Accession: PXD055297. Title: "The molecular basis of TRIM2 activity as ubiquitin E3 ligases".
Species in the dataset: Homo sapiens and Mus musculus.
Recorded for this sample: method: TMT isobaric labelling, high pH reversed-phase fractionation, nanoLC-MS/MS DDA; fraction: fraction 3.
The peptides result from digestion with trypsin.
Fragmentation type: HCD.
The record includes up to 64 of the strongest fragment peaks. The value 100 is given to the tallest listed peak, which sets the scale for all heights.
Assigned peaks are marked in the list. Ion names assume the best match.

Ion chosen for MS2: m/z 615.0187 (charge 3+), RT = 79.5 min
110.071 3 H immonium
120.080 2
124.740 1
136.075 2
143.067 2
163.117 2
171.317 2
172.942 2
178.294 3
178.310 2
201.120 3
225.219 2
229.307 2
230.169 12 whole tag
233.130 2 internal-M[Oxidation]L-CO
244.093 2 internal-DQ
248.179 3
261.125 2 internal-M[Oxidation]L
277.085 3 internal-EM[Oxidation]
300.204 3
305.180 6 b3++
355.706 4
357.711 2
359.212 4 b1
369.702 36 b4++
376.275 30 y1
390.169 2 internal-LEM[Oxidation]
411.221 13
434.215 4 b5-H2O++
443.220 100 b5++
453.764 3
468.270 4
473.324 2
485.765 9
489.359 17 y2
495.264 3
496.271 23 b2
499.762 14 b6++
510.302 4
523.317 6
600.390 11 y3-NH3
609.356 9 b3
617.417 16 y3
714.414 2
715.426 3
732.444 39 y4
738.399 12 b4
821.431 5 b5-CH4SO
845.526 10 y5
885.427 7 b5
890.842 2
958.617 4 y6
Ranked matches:
1. [TMT6plex]-EHLEM[Oxidation]LIDQLK[TMT6plex] (99%)
PTMs: a TMT 6/10/11-plex tag on the N-terminus, oxidation on M5 and a TMT 6/10/11-plex tag on K11
Mass error: +0.9 ppm
Bond coverage: 10 of 10
Measured neutral mass: 1842.034 Da
Order taken from the database: none